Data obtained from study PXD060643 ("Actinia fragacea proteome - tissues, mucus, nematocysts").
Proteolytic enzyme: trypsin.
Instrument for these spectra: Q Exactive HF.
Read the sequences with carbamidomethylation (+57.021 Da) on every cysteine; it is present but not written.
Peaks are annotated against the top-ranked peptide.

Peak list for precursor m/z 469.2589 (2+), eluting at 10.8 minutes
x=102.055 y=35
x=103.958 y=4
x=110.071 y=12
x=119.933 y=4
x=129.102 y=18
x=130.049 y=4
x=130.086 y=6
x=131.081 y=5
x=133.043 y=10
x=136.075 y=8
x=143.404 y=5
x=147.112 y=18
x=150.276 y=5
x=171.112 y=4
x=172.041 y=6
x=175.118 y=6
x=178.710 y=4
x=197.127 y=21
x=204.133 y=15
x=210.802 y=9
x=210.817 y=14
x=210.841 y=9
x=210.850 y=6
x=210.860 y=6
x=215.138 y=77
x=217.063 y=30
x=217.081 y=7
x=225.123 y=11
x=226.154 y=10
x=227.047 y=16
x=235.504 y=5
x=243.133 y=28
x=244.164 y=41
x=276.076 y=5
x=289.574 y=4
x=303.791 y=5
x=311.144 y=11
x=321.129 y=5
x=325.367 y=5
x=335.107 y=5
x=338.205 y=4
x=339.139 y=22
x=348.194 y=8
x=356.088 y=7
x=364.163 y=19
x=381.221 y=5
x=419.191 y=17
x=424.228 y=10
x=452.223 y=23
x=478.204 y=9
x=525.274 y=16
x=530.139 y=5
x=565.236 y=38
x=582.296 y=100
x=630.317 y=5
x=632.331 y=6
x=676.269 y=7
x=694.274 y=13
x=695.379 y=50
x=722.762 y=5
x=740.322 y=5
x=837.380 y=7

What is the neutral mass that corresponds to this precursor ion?
936.503 Da [(m/z − 1.00728) × 2].

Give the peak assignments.
102.055 a1, 110.071 immonium H, 129.102 y1-H2O, 130.086 y1-NH3, 147.112 y1, 171.112 internal-LG, 215.138 a2, 225.123 b2-H2O, 226.154 y2-H2O, 243.133 b2, 244.164 y2, 338.205 b3-H2O, 339.139 internal-GGSH, 348.194 y7++, 381.221 y3, 525.274 y5, 582.296 y6, 695.379 y7

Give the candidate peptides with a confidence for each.
ELLGGSHPK
Est. probability: 0.99

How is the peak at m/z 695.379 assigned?
What appears at m/z 695.379 is y7, namely the last 7 residues (LGGSHPK), charge 1+.

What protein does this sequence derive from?
Chloride intracellular channel exc-4-like (LOC116305270, A0A6P8IYY3, Actinia tenebrosa), residues 165 to 173.

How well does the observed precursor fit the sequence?
Compared with the calculated m/z (469.2587), the error amounts to +0.4 ppm.